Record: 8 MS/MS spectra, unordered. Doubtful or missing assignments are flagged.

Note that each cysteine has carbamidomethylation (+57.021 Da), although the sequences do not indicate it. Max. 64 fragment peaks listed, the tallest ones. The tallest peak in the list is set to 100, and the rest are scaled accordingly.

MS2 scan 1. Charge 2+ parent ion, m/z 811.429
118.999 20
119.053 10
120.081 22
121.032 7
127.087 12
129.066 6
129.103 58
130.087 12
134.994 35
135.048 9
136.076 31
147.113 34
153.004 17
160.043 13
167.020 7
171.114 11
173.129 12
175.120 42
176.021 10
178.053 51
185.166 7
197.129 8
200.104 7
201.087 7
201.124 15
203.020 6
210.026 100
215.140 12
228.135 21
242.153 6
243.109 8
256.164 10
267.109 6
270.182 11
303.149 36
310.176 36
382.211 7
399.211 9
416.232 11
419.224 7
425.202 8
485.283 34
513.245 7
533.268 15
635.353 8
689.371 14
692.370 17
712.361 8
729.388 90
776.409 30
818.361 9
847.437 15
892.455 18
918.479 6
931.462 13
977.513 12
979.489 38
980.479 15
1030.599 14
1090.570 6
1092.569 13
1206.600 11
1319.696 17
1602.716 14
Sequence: no confident match

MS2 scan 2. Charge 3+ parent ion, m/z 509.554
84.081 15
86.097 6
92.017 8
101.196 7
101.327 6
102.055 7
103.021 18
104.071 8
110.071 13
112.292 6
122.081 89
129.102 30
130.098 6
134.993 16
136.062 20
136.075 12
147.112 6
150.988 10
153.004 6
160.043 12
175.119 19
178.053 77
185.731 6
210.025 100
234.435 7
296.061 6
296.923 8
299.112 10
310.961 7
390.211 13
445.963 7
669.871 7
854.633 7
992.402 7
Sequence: no reliable match

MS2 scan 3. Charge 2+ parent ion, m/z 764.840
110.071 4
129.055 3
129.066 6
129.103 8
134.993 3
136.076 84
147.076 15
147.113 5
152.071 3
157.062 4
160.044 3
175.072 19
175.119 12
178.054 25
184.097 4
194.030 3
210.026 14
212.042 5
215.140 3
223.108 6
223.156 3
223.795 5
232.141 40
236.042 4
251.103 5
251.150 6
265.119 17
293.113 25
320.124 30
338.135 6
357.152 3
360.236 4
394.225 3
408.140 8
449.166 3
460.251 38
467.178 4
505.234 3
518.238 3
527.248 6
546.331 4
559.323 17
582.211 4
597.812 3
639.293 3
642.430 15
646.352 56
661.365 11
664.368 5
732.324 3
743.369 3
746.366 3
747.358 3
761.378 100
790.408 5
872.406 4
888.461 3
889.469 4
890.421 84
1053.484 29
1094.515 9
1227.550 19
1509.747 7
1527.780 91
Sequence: unknown

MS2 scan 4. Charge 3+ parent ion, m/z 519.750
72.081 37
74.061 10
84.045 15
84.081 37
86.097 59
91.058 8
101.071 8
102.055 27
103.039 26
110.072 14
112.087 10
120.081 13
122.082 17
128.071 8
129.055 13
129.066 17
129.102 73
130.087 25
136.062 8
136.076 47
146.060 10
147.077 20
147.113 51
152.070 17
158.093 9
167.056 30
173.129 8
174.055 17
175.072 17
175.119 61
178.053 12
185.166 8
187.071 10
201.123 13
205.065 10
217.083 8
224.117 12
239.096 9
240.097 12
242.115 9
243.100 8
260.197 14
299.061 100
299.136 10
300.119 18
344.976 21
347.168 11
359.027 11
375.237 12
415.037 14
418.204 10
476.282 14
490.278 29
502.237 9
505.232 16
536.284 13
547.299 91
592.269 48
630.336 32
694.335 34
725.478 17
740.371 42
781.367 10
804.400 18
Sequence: unidentified

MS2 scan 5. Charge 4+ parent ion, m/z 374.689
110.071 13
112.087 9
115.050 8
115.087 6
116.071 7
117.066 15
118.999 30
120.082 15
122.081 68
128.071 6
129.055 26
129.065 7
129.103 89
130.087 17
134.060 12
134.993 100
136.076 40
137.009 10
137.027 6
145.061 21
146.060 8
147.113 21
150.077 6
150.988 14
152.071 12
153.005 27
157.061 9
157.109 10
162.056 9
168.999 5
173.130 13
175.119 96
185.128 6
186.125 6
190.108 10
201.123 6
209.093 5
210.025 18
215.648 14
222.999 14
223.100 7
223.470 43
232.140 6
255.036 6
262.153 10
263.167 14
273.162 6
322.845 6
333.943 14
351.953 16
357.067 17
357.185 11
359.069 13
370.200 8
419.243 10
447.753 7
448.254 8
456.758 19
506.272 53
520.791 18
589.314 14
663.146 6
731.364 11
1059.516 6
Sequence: no peptide assigned

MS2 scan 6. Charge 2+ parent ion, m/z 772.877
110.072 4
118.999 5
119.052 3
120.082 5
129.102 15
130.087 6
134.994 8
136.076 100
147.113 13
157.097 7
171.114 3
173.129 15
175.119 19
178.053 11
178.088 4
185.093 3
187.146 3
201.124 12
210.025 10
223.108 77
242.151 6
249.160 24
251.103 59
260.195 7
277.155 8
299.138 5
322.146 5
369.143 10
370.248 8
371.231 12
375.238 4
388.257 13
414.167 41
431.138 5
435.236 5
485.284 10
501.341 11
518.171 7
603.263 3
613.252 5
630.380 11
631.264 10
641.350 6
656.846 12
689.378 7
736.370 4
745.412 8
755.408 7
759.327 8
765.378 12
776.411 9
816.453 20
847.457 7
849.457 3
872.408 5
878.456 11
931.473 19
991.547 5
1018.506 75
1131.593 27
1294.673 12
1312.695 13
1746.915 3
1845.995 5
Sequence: unknown

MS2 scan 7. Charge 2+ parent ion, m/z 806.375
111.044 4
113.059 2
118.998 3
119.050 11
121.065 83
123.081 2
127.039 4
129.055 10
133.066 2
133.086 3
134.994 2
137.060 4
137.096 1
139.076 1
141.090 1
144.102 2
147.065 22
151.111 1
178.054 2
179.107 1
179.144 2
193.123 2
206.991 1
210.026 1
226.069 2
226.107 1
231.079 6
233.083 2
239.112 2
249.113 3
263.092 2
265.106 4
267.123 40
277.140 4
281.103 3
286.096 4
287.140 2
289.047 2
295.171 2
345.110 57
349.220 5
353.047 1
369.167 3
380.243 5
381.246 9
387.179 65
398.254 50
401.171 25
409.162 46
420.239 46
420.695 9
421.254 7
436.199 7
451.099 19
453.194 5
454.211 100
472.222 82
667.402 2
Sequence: no reliable match

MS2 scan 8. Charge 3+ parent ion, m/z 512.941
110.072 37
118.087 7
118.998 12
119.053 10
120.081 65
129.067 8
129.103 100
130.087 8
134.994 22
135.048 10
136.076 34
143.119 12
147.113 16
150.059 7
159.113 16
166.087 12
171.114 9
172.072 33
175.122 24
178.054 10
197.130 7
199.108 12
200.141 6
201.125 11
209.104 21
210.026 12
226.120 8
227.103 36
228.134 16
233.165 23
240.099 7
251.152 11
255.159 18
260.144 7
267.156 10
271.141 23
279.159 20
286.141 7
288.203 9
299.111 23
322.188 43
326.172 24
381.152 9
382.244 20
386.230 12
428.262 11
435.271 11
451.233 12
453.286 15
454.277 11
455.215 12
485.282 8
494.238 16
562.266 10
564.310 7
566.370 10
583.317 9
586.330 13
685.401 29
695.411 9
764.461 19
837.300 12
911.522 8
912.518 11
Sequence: no peptide assigned

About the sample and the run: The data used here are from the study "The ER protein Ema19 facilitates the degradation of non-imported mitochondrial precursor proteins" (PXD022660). Organisms in this study: Chlamydomonas reinhardtii and Saccharomyces cerevisiae. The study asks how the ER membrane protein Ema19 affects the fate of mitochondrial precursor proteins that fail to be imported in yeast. Digestion was done with trypsin. Mass spectrometer used: Q Exactive HF. Note that fragments of known charge are reported as if singly charged.